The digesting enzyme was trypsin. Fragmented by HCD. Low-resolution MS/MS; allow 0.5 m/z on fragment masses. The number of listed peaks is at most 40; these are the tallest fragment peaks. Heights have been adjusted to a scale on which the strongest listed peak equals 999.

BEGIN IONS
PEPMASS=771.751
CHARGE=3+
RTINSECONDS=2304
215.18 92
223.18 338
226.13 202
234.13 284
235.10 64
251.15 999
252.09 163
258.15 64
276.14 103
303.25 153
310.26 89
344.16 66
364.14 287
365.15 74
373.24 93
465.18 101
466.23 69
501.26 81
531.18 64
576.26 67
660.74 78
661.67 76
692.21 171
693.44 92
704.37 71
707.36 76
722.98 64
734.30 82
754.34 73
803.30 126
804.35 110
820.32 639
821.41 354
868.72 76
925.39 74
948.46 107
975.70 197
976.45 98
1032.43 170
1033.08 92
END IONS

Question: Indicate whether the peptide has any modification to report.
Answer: No modifications to list.

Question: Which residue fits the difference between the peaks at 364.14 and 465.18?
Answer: The spacing of 101.04 matches threonine (T), whose residue mass is 101.05.

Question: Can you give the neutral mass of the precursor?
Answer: Subtract 1.00728 from the m/z and multiply the result by 3: 2312.231 Da.

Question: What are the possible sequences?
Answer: IHITLEQASPQFKPFTGDRK - 99%

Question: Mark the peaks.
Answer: 223.18 [a2], 251.15 [b2], 303.25 [y2], 364.14 [b3], 365.15 [b3 13C], 465.18 [b4], 576.26 [y5], 660.74 [y11 2+], 704.37 [y12 2+], 707.36 [b6], 734.30 [y19 3+], 803.30 [y7-NH3], 820.32 [y7], 821.41 [y7 13C], 925.39 [y16 2+], 948.46 [y8], 975.70 [y17 2+], 976.45 [b9-NH3], 1032.43 [y18 2+]